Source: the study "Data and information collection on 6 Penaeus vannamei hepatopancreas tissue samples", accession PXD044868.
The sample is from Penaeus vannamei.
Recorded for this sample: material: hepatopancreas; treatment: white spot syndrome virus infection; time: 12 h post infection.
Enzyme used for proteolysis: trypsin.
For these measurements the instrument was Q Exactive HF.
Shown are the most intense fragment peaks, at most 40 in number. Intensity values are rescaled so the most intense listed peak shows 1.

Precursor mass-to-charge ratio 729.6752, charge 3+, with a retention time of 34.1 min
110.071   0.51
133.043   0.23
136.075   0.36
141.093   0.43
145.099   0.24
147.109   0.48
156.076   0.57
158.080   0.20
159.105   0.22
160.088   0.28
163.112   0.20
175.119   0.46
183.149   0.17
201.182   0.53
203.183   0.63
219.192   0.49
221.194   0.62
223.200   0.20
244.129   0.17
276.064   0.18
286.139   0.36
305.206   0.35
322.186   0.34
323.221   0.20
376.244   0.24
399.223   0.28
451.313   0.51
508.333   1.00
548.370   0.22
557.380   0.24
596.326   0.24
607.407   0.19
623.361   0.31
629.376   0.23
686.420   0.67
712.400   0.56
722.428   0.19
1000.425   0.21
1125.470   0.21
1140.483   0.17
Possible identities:
#1 (+304.21)-AGYC(+57.02)EDASFC(+57.02)DVGK(+304.21) (prob. 99%)
Modifications: an iTRAQ 8-plex tag on the N-terminus, carbamidomethylation on C4, carbamidomethylation on C10 and an iTRAQ 8-plex tag on K14
Molecular formula: C79[13C]14H143N23[15N]2O31S2
Calculated monoisotopic mass: 2186.0234 Da
Precursor mass error: -9.0 ppm
Cleavages seen: 7 of 13
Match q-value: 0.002
Source protein: Uncharacterized protein (C7M84_002121, A0A423TRU5)
Taxon: Penaeus vannamei
Measured neutral mass: 2186.004 Da
Order taken from the database: G2-Y3, C4-D6, A7-C10
Fragment annotation:
* 133.043 = Imm-C(cam)
* 136.075 = Imm-Y
* 376.244 = b1
* 451.313 = y1
* 508.333 = y2
* 596.326 = b3
* 607.407 = y3
* 722.428 = y4
* 1000.425 = b6
* 1140.483 = b8-18